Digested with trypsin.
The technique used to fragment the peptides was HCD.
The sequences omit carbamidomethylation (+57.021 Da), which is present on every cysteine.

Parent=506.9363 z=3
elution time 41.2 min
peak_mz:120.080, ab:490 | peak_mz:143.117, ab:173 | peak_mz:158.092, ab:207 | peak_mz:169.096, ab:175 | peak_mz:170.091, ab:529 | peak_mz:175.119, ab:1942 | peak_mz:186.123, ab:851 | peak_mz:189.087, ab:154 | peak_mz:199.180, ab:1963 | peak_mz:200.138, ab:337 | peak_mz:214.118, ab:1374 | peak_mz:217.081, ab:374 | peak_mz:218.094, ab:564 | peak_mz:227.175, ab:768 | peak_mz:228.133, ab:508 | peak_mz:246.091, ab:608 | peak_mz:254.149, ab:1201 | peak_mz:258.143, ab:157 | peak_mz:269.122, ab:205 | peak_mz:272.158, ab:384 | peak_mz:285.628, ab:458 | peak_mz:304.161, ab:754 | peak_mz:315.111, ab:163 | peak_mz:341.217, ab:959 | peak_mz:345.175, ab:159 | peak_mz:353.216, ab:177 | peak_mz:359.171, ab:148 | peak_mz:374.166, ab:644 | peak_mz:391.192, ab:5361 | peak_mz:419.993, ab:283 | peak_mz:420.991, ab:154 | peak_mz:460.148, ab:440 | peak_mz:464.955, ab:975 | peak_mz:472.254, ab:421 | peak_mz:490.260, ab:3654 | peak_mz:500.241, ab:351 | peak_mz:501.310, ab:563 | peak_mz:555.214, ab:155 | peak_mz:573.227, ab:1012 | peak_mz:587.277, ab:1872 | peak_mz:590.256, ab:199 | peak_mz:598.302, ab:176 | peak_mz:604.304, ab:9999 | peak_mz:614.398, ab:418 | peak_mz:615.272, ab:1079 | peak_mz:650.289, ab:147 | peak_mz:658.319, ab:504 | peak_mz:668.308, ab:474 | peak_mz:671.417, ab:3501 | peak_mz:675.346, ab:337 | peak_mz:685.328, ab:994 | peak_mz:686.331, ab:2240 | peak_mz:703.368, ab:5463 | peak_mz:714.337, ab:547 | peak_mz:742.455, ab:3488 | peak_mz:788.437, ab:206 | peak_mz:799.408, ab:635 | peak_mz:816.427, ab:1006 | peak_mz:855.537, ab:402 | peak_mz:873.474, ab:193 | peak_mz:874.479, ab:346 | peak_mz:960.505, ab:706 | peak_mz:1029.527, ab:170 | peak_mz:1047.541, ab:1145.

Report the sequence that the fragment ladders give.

With m/z 506.9363 and charge 3+, the precursor has a neutral mass of 1517.787 Da.

y ions in order from the C-terminus, measured from water plus a proton (19.018):
y1 175.119: +156.101 = R
y2 304.161: +129.042 = E
y3 391.192: +87.031 = S
y4 490.260: +99.068 = V
y5 604.304: +114.044 = N
y6 703.368: +99.064 = V
y8 873.474: +170.106 = a gap (could be A + V, or G + L/I, in either order)
y9 960.505: +87.031 = S
y10 1047.541: +87.036 = S
Difference between MH+ and the last y ion: 471.25 = a stretch that the mass alone does not identify

b series, reading in from the N-terminus, initial value a proton (1.007):
b2 227.175: +226.168 = maybe L/I + L/I
b3 341.217: +114.042 = N
b4 472.254: +131.037 = M
b 816.427: +344.173 = a stretch that the mass alone does not identify
b 1029.527: +213.100 = a gap (could be N + V, in either order)

These steps get as far as [gap 226.168]NMSS[gap 170.106]VNVSER, leaving the gaps open.

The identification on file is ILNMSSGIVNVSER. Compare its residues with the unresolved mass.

226.168 Da is IL, whose residues add up to 226.168.
170.106 Da is GI, whose residues add up to 170.106.
Its calculated mass is 1517.787 Da, and the precursor gives 1517.787.

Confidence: very high
Fragment assignments: 175.119 -> y1, 304.161 -> y2, 391.192 -> y3, 490.260 -> y4, 604.304 -> y5, 703.368 -> y6, 873.474 -> y8, 960.505 -> y9, 1047.541 -> y10, 227.175 -> b2, 341.217 -> b3, 472.254 -> b4, 816.427 -> b8, 1029.527 -> b10, 158.092 -> y1-NH3, 374.166 -> y3-NH3, 587.277 -> y5-NH3, 685.328 -> b7-H2O, 799.408 -> b8-NH3, 199.180 -> a2, 186.123 -> VN-CO internal, 189.087 -> SE-CO internal, 200.138 -> LN-CO internal, 214.118 -> VN internal, 217.081 -> SE internal, 218.094 -> NM-CO internal, 228.133 -> LN internal, 246.091 -> NM internal, 258.143 -> SGI internal, 345.175 -> SSGI internal, 359.171 -> LNM internal